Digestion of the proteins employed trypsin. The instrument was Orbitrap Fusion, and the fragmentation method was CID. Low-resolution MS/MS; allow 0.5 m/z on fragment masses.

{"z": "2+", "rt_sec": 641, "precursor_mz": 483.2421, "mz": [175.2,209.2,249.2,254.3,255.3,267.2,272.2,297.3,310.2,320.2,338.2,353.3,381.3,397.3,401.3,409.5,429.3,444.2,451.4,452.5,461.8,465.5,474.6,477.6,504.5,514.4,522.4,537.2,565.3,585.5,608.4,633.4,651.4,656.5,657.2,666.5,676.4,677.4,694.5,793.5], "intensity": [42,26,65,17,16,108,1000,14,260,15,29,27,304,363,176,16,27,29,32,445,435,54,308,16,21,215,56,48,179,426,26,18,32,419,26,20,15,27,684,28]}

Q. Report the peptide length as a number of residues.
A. Residues: 7.

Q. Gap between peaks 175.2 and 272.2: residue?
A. Measured gap 97.0 versus residue mass 97.1: a match to proline (P).

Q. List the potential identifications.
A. [Acetyl]-M[Oxidation]YVLEPR 95%

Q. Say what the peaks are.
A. 175.2 y1, 254.3 y2-H2O, 272.2 y2, 353.3 b2, 401.3 y3, 474.6 precursor-H2O 2+, 514.4 y4, 565.3 b4, 676.4 b5-H2O, 677.4 b5-NH3, 694.5 b5

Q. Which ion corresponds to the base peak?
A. m/z 272.2 is assigned as y2, that is, the last 2 residues (PR), charge 1+.

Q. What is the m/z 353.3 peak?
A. The signal at m/z 353.3 is annotated b2: the first 2 residues (MY), charge 1+.